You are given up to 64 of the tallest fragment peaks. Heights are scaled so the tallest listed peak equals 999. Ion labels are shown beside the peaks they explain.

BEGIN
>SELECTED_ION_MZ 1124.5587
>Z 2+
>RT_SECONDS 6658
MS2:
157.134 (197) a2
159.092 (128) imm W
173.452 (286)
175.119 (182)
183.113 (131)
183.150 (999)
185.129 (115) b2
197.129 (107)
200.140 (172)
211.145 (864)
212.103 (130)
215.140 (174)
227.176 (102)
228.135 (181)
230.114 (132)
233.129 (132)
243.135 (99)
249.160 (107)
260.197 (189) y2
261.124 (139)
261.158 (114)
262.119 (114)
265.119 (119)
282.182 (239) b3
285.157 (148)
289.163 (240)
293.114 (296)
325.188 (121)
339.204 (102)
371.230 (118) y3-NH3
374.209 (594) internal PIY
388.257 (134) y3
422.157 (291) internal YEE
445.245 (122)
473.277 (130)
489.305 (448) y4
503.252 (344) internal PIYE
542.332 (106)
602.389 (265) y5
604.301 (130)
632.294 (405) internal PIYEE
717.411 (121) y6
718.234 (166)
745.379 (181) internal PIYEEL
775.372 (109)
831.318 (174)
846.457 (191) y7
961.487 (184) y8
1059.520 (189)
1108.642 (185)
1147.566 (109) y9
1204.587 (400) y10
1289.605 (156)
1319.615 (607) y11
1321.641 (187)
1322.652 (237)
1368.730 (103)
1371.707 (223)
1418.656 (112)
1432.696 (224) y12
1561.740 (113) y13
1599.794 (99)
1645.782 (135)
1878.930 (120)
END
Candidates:
1. AIPIYEELDGWDEDITQIK (confidence 0.98)
Modified residues: none; Molecular formula: C102H154N22O35; Matched intensity: 42%; Backbone bonds with an ion: 14 of 18; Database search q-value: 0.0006; Protein match: Adenylosuccinate synthetase (purA, O68581); Taxon: Fusobacterium nucleatum; Order taken from the database: A1-I2, I4-E6, I18-K19

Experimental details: Sample source (organism): Fusobacterium nucleatum subsp. nucleatum ATCC 23726. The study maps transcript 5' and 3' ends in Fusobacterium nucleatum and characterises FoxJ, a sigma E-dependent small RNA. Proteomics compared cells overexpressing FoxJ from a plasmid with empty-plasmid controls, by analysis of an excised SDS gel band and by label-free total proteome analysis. Experimental condition: strain: ATCC 23726; material: cells; genome: NZ_CP028109.1. The digesting enzyme was trypsin. The peptide ions were fragmented by HCD; the mass spectrometer was Orbitrap Fusion.